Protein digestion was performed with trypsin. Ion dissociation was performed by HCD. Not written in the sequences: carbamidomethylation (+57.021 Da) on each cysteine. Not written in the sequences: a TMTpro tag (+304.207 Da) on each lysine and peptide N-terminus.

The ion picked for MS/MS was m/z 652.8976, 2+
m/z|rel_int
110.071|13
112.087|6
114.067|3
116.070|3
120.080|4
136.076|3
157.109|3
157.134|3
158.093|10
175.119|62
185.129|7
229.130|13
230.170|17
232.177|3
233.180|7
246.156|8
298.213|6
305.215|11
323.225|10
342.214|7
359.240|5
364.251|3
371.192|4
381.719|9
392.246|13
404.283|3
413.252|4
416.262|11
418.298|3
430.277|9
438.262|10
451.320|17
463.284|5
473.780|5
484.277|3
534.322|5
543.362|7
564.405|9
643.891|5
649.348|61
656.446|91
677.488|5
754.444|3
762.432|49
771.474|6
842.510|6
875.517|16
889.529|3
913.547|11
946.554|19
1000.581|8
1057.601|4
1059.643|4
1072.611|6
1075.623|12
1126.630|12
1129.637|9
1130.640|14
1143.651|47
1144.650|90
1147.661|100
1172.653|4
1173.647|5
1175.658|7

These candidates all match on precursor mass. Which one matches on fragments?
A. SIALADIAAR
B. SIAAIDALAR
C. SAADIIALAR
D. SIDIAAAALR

SAADIIALAR, labeled C. Matching b and y ions: 7 for A, 9 for B, 17 for C and 7 for D.

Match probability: 0.99
Explained peaks: 112.087 -> R-NH3 immonium, 157.109 -> y(1)-H2O, 157.134 -> internal IA-CO, 158.093 -> y(1)-NH3, 175.119 -> y(1), 185.129 -> internal IA, 229.130 -> y(2)-NH3, 246.156 -> y(2), 298.213 -> internal IIA, 305.215 -> tag ion, 342.214 -> y(3)-NH3, 359.240 -> y(3), 364.251 -> a(1), 371.192 -> internal AADI, 392.246 -> b(1), 413.252 -> y(4)-NH3, 430.277 -> y(4), 463.284 -> b(2), 534.322 -> b(3), 543.362 -> y(5), 643.891 -> precursor-H2O++, 649.348 -> b(4), 656.446 -> y(6), 754.444 -> y(7)-NH3, 762.432 -> b(5), 771.474 -> y(7), 842.510 -> y(8), 875.517 -> b(6), 913.547 -> y(9), 946.554 -> b(7), 1059.643 -> b(8)